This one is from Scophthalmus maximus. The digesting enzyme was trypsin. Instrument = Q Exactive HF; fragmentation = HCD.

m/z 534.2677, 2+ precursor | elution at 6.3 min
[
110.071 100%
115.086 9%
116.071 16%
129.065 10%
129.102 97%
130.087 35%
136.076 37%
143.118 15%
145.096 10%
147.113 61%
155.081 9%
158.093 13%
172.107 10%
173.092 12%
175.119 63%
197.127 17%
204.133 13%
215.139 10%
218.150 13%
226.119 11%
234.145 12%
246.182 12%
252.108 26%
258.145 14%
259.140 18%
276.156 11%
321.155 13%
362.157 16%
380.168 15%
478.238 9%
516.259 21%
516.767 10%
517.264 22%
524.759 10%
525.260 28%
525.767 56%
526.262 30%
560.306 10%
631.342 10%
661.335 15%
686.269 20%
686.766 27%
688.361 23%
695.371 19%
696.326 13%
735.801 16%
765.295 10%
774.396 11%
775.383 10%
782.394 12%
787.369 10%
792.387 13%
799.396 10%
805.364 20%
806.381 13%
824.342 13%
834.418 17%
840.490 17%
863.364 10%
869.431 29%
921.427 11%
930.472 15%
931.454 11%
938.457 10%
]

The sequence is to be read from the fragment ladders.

Neutral precursor mass: 1066.521 Da, from m/z 534.2677 at charge 2+.

y-ion series, C-terminus onward, starting at 19.018 (water plus a proton):
y1 147.113: +128.095 = K
y2 276.156: +129.043 = E
y4 478.238: +202.082 = a gap (could be A + M, or T + T, in either order)
y6 688.361: +210.123 = a gap (could be L/I + P, in either order)
y8 930.472: +242.111 = a gap (could be E + L/I, or N + Q, in either order)
Intact peptide (MH+) less the final y ion: 137.06 = H

In the b series, reading runs from the N-terminus and begins at a proton (1.007):
b2 252.108: +251.101 = a gap (could be H + N, in either order)
b3 380.168: +128.060 = Q
b? 661.335: +281.167 = a gap of unknown composition
b? 792.387: +131.052 = M
b? 921.427: +129.040 = E
MH+ minus water minus the last b ion: 128.09 = K

Joining the ladders at b 252.108 and y 930.472: 114.04 = N
Joining the ladders at b 661.335 and y 478.238: 71.04 = A

The steps fix HNQ<210.123>AMEK, where a mass stands for residues that they leave open.

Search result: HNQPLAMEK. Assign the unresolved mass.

- PL: calculated 210.137, observed 210.123
Calculated mass 1066.523 Da; observed 1066.521 Da.

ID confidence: almost certain
Ions assigned:
110.071  imm H
129.102  y1-18
130.087  y1-17
147.113  y1
252.108  b2
258.145  y2-18
276.156  y2
362.157  b3-18
380.168  b3
478.238  y4
525.260  parent-18^2+
661.335  b6
688.361  y6
792.387  b7
799.396  y7-17
921.427  b8
930.472  y8